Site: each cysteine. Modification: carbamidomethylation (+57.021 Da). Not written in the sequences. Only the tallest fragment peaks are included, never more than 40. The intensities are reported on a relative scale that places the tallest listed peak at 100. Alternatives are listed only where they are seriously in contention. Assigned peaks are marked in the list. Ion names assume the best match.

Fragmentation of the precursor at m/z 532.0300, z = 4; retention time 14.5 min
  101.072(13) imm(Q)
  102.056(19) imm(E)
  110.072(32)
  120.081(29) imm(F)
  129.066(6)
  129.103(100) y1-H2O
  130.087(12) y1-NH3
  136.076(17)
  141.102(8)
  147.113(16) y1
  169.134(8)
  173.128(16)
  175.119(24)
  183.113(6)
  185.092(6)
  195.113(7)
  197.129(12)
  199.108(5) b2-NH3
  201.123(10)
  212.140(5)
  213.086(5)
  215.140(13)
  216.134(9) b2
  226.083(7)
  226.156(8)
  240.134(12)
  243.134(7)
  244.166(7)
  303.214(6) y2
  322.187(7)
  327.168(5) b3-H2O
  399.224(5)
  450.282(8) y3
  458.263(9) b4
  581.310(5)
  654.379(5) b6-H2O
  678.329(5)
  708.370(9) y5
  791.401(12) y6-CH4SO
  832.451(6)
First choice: SKELLTVENQKM(ox)EEFRK - 90%
Chemical formula: C91H153N25O31S | Theoretical neutral mass: 2124.0885 Da | Precursor neutral mass: 2124.091 Da | Order not shown by the fragments: S1-K2, E3-L4, L5-M12

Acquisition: Material from Homo sapiens was analysed. The sample: strain: HUVEC (primary human umbilical vein endothelial cells); material: endothelial cells; treatment: interleukin 1-beta; extract: cytoplasmic fraction; method: Q Exactive, data-dependent acquisition, label-free. Proteolytic enzyme: trypsin. Peptides were fragmented with HCD.